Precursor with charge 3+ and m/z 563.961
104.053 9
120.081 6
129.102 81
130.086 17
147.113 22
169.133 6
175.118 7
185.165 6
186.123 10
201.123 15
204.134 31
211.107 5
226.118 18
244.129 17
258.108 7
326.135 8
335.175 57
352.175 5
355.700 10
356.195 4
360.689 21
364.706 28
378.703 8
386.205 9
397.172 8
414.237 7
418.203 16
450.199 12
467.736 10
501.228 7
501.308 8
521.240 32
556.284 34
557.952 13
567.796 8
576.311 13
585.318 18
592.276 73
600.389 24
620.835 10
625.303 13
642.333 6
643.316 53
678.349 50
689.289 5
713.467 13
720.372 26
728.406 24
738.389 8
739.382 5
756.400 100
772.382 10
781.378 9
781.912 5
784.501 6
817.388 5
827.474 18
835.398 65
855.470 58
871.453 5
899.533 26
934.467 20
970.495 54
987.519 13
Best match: GNRLDSLVDKAADMGK
Estimated confidence: 0.99
Modified residues: none
Formula: C69H120N22O25S
Calculated mass: 1688.8516 Da
Matched intensity: 82%
Cleavages seen: 12 of 15
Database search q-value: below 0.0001
Protein's organism: Akkermansia muciniphila
Observed mass: 1688.861 Da
Stretches of unproven order: G1-L4
Peak assignments: 756.400 -> b7; 129.102 -> y1-H2O; 592.276 -> y6; 835.398 -> y8; 855.470 -> b8; 335.175 -> y3; 970.495 -> b9; 643.316 -> b6; 678.349 -> b13²⁺; 556.284 -> b5; 521.240 -> y5; 204.134 -> y2; 720.372 -> y7; 728.406 -> a7; 147.113 -> y1; 360.689 -> y7²⁺; 934.467 -> y9; 827.474 -> a8; 585.318 -> b11²⁺; 244.129 -> internal DK; 130.086 -> y1-NH3; 418.203 -> y8²⁺; 201.123 -> internal SL; 576.311 -> b11-H2O²⁺; 557.952 -> p-H2O³⁺; 625.303 -> y12²⁺; 450.199 -> y4; 467.736 -> y9²⁺; 186.123 -> y2-H2O; 620.835 -> b12²⁺; 772.382 -> b15²⁺; 104.053 -> Imm-M; 386.205 -> internal DKAA; 738.389 -> b7-H2O; 378.703 -> b7²⁺; 567.796 -> y11²⁺; 258.108 -> internal AAD; 414.237 -> internal VDKA; 352.175 -> y7-NH3²⁺; 817.388 -> y8-H2O

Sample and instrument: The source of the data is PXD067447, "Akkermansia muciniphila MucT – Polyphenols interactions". Sample source (organism): Akkermansia muciniphila ATCC BAA-835. Sample conditions: strain: MucT (ATCC BAA-835); material: cells; medium: basal medium; treatment: vehicle control; time: 12 h. Digestion of the proteins employed trypsin. The fragmentation method was HCD, and the measurements were made on Orbitrap Exploris 480.